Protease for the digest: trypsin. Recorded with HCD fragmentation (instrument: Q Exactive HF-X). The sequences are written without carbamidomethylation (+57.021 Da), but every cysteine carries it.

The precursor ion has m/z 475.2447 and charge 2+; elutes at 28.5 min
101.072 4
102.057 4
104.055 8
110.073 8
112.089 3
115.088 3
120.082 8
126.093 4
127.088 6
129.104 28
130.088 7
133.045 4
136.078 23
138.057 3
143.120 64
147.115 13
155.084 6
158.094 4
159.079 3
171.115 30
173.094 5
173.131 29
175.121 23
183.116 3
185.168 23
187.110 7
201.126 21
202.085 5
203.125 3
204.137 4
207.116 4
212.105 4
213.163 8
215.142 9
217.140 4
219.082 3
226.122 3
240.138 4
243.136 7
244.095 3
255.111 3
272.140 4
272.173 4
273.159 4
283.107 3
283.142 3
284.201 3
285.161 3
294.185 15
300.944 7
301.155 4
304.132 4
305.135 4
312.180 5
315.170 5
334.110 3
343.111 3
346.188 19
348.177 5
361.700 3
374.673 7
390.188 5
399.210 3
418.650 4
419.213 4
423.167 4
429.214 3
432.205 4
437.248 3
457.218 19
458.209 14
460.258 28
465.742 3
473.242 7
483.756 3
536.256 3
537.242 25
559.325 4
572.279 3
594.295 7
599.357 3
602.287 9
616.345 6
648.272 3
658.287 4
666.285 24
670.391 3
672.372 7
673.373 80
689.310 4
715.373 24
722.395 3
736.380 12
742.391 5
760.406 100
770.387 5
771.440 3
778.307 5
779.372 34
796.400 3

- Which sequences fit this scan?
  AVLEGM(ox)EGK
Match probability: 98%
Also possible: -

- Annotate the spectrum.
  immonium E = 102.06, immonium M = 104.06, y1-H2O = 129.10, y1-NH3 = 130.09, a2 = 143.12, y1 = 147.12, b2 = 171.12, y2-NH3 = 187.11, y2 = 204.14, b3 = 284.20, y3-H2O = 315.17, int. EGM(ox) = 334.11, y7²⁺ = 390.19, y5-CH4SO = 473.24, y5 = 537.24, y6-CH4SO = 602.29, y6-H2O = 648.27, y6 = 666.29, y7-CH4SO = 715.37, y7 = 779.37

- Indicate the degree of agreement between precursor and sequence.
  The calculated m/z comes out at 475.2366, for an error of +17.1 ppm.

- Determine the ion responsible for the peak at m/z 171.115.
  The peak at m/z 171.115 is b2: the first 2 residues (AV), charge 1+.

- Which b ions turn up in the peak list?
  b2 and b3.